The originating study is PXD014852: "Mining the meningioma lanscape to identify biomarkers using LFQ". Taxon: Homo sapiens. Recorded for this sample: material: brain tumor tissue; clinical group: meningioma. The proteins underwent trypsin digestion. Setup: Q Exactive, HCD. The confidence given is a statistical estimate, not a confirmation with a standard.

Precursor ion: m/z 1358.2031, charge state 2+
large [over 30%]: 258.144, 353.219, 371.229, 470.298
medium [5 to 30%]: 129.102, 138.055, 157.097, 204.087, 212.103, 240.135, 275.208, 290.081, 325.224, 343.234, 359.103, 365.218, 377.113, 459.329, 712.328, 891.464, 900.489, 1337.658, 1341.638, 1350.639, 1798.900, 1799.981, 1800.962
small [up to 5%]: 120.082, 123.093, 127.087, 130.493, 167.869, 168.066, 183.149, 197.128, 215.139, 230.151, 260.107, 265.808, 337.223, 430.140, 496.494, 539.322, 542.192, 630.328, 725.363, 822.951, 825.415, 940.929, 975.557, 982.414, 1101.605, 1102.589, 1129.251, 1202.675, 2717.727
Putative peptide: [+43.0058]-LTLVC[+57.0215]ESAPGPITMDLTGDLEALKK (prob. 40%)
Peak assignments:
m/z 129.102: a1
m/z 157.097: b1
m/z 197.128: internal TL-H2O
m/z 215.139: internal TL
m/z 230.151: a2
m/z 240.135: b2-H2O
m/z 258.144: b2
m/z 260.107: internal VC[+57.0215]
m/z 275.208: y2
m/z 290.081: internal C[+57.0215]E
m/z 343.234: a3
m/z 353.219: b3-H2O
m/z 359.103: internal C[+57.0215]ES-H2O
m/z 365.218: internal PGPI
m/z 371.229: b3
m/z 377.113: internal C[+57.0215]ES
m/z 459.329: y4
m/z 470.298: b4
m/z 630.328: b5
m/z 822.951: y15^2
m/z 891.464: y17-NH3^2
m/z 1202.675: y11